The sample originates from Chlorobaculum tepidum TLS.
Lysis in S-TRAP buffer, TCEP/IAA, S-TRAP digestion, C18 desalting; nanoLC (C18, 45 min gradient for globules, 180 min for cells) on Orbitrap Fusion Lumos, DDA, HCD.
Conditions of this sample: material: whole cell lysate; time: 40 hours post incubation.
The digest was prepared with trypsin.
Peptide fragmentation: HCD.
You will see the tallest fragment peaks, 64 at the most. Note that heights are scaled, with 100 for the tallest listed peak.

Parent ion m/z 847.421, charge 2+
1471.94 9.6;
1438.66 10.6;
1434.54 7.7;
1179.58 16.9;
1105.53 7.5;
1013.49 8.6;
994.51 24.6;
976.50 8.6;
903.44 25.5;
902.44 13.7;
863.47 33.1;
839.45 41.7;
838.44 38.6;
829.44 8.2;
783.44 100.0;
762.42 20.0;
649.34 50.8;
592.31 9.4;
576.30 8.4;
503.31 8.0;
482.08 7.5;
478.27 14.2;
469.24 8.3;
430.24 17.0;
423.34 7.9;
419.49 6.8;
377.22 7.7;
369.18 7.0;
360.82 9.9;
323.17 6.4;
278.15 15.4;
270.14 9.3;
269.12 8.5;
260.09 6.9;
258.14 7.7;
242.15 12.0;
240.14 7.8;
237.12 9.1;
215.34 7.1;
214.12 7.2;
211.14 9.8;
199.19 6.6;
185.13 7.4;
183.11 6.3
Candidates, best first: {"AALGSDGQMTLGNTVMK": "90%"}
Mods: none
Calculated mass: 1692.8175 Da
Explained intensity: 37%
Cleavages seen: 10 of 16
Organism: Chlorobaculum tepidum
Stretches of unproven order: A1-L3, G4-D6, G7-Q8, M16-K17
Ion assignments:
  278.15 y2
  377.22 y3
  478.27 y4
  592.31 y5
  649.34 y6
  762.42 y7
  863.47 y8
  994.51 y9
  1179.58 y11
  1438.66 y14
  976.50 y9-H2O
  240.14 int LGS-H2O
  242.15 int ALG
  258.14 int LGS
  260.09 int GSD